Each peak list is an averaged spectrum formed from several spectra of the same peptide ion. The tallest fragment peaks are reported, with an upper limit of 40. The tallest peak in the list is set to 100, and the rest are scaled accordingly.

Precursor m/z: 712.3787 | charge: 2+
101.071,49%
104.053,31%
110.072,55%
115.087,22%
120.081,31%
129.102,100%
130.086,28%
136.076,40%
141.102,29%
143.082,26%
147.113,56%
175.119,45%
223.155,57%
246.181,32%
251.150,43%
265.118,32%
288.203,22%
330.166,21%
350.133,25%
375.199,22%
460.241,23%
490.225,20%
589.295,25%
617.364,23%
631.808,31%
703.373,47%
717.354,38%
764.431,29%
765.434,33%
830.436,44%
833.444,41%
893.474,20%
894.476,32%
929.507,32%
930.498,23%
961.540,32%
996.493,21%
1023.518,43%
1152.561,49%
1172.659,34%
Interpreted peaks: 147.113 [y1], 246.181 [y2], 833.444 [y7], 961.540 [y8], 350.133 [b3], 129.102 [y1-H2O], 130.086 [y1-NH3], 265.118 [a2], 703.373 [parent-H2O 2+], 104.053 [M immonium], 136.076 [Y immonium]
Proposed sequence: EYGIKN[+0.9840]LEVMVK [fairly confident]
Chemical formula: C64H106N14O20S
Matched intensity: 33%
Bond coverage: 5 of 11
Protein: Small ribosomal subunit protein uS11 (rpsK, P0A7R9)
Protein positions: 76-87
Organism: Escherichia coli

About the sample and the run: The sample comes from Escherichia coli. Fragmentation was carried out by HCD.